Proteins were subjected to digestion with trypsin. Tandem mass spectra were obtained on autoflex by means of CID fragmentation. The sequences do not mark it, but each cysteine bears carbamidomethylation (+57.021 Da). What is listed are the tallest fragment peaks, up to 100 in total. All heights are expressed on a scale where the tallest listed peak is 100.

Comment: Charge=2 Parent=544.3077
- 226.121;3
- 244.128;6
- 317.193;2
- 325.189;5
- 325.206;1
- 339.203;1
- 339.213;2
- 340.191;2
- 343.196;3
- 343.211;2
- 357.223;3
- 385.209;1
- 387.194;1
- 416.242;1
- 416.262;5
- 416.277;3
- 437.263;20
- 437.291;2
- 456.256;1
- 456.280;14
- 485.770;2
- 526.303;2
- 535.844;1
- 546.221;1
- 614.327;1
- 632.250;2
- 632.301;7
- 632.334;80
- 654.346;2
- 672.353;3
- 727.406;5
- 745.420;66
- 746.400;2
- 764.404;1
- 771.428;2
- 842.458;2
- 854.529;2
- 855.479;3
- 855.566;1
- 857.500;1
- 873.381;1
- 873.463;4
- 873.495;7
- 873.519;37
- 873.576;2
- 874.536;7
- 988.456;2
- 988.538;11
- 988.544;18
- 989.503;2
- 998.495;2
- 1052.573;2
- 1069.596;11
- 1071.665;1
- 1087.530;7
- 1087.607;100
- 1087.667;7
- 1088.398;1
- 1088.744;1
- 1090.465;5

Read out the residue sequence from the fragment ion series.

With m/z 544.3077 and charge 2+, the precursor has a neutral mass of 1086.601 Da.

y ladder (C-terminus first), start = water + proton (19.018):
y 317.193: +298.175 = a gap that this step does not resolve
y 416.262: +99.069 = V
y 632.334: +216.072 = a gap that fits D + T, or E + S (order open)
y 745.420: +113.086 = L/I
y 873.519: +128.099 = K
y 988.544: +115.025 = D
Delta (MH+ - last y): 99.06 = V

b series (read from the N-terminus; start 1.007, a proton):
b 343.196: +342.189 = a gap that fits R + W (order open)
b 456.280: +113.084 = L/I
b 672.353: +216.073 = a gap that fits D + T, or E + S (order open)
b 771.428: +99.075 = V
b 842.458: +71.030 = A
Taking water and the last b ion from MH+ leaves 227.14 = a gap that fits A + R, or L/I + N, or Q + V (order open)

Together the steps give VDKL[216.073]VA[227.14], with each open stretch written as its mass. L is written for L/I.

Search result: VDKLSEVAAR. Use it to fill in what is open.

SE accounts for the 216.073 gap (calc. 216.075).
AR accounts for the 227.14 gap (calc. 227.138).
Calculated mass 1086.603 Da; observed 1086.601 Da.

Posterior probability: 0.99
Fragment matches: 1087.607 is parent | 632.334 is y6 | 745.420 is y7 | 873.519 is y8 | 437.263 is y8²⁺ | 988.544 is y9 | 456.280 is b4 | 244.128 is DK internal | 325.189 is b3-H2O | 727.406 is y7-H2O | 416.262 is y4 | 343.196 is b3 | 672.353 is b6 | 842.458 is b8 | 485.770 is y9-H2O²⁺ | 771.428 is b7 | 317.193 is y3 | 654.346 is b6-H2O | 614.327 is y6-H2O